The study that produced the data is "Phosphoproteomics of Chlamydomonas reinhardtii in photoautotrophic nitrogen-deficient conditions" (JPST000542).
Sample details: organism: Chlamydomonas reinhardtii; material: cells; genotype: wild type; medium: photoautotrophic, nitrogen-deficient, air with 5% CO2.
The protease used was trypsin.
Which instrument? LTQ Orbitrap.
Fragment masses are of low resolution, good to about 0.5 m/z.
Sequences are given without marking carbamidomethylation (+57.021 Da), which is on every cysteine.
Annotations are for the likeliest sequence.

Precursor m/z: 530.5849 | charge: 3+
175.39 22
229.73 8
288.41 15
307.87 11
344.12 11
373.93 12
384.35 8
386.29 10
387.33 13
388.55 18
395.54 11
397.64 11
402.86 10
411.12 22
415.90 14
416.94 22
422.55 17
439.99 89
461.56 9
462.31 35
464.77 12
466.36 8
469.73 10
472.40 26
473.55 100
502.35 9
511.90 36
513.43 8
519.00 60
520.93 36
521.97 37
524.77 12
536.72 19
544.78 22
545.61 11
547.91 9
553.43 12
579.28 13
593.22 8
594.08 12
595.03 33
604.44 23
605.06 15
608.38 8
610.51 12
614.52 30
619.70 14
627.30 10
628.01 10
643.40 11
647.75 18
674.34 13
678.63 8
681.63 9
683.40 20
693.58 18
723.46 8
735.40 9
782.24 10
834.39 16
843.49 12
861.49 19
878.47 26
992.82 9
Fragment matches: 175.39 = y1 +R, 288.41 = y2 +L, 387.33 = y3 +V, 614.52 = y5 +IN, 547.91 = y9++, 604.44 = y10++ +L, 511.90 = y13+++ +S[Phospho]AS, 861.49 = b8, 439.99 = b9-H3PO4++, 553.43 = b11-H3PO4++, 422.55 = y7++ or b8-H2O++, 843.49 = y7 or b8-H2O
Rank 1: GS[Phospho]ASLHNNDINVLR
Probability: 0.70
Next best: GSAS[Phospho]LHNNDINVLR (0.25)
Measured neutral mass: 1588.733 Da